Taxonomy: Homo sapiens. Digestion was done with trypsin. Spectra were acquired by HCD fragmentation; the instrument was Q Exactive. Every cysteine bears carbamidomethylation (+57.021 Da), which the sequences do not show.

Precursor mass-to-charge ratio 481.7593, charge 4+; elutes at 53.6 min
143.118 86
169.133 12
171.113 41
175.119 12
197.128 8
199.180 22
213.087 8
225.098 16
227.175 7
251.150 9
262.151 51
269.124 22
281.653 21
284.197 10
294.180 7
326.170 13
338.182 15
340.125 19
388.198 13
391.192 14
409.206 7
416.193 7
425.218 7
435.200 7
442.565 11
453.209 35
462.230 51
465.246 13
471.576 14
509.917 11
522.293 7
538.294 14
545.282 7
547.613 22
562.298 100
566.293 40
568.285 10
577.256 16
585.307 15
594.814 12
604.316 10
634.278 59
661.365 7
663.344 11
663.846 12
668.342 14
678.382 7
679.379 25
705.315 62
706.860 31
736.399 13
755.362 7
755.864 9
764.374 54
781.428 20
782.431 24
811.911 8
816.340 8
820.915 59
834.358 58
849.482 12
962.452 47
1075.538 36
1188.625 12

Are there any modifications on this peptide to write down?
No, none to report.

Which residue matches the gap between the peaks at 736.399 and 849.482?
The spacing comes out at 113.083. That corresponds to leucine or isoleucine (L/I), residue mass 113.084.

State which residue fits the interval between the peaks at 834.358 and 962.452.
The gap amounts to 128.094; the matching residue is lysine (K) at residue mass 128.095.

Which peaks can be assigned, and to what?
175.119: y1 +R | 262.151: y2 +S | 391.192: y3 +E | 462.230: y4 +A | 577.256: y5 +D | 634.278: y6 +G | 705.315: y7 +A | 834.358: y8 +E | 962.452: y9 +K | 1075.538: y10 +I | 1188.625: y11 +L | 594.814: y11++ | 663.344: y12++ +H | 442.565: y12+++ | 706.860: y13++ +S | 471.576: y13+++ | 764.374: y14++ +D | 509.917: y14+++ | 820.915: y15++ +L | 547.613: y15+++ | 585.307: y16+++ +L | 604.316: y17+++ +G | 171.113: b2 +LG | 284.197: b3 +L | 736.399: b7 | 849.482: b8 +L | 816.340: y8-H2O | 755.362: y14-H2O++ | 755.864: y14-NH3++ | 811.911: y15-H2O++ | 143.118: a2 | 199.180: LL-CO internal | 225.098: SH internal | 227.175: LL internal | 251.150: HL internal | 338.182: SHL internal | 340.125: DSH internal | 453.209: LDSH internal | 663.846: y12++ isotope

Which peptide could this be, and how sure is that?
LGLLDSHLIKEAGDAESR [99%]

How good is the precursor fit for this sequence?
Error +1.0 ppm vs. calculated m/z 481.7588.

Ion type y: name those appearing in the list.
y1, y2, y3, y4, y5, y6, y7, y8, y9, y10, y11, y12, y13, y14, y15, y16 and y17.

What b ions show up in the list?
b2, b3, b7 and b8.